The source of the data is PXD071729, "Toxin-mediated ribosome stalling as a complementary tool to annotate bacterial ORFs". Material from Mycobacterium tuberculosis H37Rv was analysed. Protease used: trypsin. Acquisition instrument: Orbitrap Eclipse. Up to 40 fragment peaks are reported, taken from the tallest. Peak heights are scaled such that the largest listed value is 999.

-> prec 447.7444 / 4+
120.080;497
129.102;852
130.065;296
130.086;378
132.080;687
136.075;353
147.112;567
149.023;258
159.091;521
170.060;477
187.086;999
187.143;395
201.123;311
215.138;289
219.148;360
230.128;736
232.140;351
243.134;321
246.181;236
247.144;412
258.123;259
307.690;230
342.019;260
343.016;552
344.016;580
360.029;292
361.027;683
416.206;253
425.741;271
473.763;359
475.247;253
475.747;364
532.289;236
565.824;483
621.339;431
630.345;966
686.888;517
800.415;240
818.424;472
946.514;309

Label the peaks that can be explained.
y11^2+ = 630.345, y1-H2O = 129.102, a2 = 230.128, y1 = 147.112, imm W = 159.091, y12^2+ = 686.888, y10^2+ = 565.824, y7 = 818.424, y11-H2O^2+ = 621.339, y1-NH3 = 130.086, y8^2+ = 473.763, y8 = 946.514, b2 = 258.123, y7-H2O = 800.415, y2 = 246.181

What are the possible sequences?
AWGTIEALKEKDEAVK [near certain]

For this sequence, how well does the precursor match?
The mass error is +1.1 ppm, as the calculated m/z is 447.7439.

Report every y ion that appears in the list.
y1, y2, y7, y8, y10, y11 and y12.

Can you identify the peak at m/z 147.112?
What appears at m/z 147.112 is y1, namely the last residue (K), charge 1+.

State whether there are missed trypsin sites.
2 left uncut: after K9 and K11.